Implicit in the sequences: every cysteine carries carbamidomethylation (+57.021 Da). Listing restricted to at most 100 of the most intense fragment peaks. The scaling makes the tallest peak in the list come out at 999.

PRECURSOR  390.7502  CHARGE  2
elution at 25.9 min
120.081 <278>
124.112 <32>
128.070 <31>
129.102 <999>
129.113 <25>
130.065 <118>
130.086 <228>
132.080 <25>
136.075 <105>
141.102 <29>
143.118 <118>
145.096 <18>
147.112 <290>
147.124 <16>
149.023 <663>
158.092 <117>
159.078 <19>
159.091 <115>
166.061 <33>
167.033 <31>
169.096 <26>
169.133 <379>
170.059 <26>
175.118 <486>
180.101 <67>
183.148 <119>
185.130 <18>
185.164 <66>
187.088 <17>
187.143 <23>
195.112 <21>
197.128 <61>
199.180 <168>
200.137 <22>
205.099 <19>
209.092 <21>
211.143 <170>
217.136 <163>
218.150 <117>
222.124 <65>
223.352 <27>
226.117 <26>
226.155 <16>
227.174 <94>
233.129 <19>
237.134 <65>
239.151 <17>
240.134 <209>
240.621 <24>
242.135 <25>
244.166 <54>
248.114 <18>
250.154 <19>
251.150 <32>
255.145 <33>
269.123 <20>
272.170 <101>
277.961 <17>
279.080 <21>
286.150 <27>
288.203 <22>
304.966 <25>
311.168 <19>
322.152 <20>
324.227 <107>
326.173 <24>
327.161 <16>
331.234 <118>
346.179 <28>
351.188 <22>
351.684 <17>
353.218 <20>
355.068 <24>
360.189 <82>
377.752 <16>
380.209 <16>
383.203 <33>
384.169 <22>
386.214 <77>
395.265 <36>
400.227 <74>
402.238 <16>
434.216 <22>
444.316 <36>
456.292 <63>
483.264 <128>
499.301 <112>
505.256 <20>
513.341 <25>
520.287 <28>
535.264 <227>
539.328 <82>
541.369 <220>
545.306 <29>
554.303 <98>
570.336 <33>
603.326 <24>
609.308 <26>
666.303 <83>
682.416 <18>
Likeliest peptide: (-17.03)-QKPLLAK
Match confidence: very likely
Alternative assignments: (-17.03)-QKPLIAK (long shot)
The sequence fits with Ile and with Leu.
Molecular formula: C37H65N9O9
Calculated monoisotopic mass: 779.4905 Da
Cleavages seen: 5 of 6
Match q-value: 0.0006
Measured neutral mass: 779.486 Da
Order not fixed by the main ion series: Q1-K2
Fragment ions for the first candidate: 129.10 (y1-H2O); 130.09 (y1-NH3); 147.11 (y1); 200.14 (y2-H2O); 218.15 (y2); 222.12 (b2-H2O); 240.13 (b2); 331.23 (y3); 444.32 (y4); 541.37 (y5)

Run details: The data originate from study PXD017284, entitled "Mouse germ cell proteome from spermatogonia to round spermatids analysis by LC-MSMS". Derived from Mus musculus. Experimental condition: material: male germ cells; fraction: fraction 5. Digestion enzyme: trypsin. The mass spectrometer used was Q Exactive HF, with HCD as the fragmentation method.